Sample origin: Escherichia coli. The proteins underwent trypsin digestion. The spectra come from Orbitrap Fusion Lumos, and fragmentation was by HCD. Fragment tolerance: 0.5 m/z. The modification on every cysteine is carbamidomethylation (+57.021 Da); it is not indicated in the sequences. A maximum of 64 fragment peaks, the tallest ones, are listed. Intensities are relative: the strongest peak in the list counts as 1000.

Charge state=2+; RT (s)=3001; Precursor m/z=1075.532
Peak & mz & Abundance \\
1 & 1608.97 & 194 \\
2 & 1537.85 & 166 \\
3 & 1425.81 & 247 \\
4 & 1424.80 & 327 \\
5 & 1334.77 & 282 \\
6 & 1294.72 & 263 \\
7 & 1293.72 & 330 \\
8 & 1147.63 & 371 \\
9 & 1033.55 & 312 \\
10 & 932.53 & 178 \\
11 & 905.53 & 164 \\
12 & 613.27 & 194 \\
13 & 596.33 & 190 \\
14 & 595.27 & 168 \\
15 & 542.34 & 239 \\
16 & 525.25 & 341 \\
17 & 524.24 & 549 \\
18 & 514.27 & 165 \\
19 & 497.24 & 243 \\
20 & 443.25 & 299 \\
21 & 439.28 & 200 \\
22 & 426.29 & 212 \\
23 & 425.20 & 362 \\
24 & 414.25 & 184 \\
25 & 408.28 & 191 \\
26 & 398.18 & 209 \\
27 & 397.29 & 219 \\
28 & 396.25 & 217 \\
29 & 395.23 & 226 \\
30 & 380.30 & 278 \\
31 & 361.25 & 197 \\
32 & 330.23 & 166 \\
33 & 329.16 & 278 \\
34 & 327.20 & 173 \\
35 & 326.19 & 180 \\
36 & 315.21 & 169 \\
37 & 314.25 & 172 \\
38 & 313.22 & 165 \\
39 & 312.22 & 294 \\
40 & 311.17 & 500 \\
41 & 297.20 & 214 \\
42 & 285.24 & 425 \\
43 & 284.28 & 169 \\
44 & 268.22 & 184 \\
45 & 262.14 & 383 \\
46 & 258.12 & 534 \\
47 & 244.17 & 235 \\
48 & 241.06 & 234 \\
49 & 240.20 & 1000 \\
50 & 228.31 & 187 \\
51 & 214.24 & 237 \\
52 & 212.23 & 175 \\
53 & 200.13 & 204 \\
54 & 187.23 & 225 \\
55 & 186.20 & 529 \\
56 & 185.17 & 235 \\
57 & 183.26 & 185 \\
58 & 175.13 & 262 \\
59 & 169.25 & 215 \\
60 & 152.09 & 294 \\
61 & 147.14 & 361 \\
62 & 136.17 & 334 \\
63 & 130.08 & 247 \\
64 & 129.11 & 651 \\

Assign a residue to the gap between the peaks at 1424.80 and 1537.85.
The match is leucine or isoleucine (L/I): gap 113.05, residue mass 113.08.

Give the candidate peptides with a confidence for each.
* EQANVALMFLTGRDNEVDK [0.99]

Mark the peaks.
129.11 y1-H2O; 147.14 y1; 240.20 b2-H2O; 244.17 y2-H2O; 258.12 b2; 262.14 y2; 311.17 b3-H2O; 329.16 b3; 361.25 y3; 425.20 b4-H2O; 443.25 b4; 514.27 a5; 524.24 b5-H2O; 542.34 b5; 595.27 b6-H2O; 596.33 b6-NH3; 613.27 b6; 932.53 y8; 1033.55 y9; 1293.72 y11; 1294.72 y11 13C; 1424.80 y12; 1425.81 y12 13C; 1537.85 y13; 1608.97 y14

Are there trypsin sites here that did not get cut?
Yes, 1; the enzyme did not cut after R13.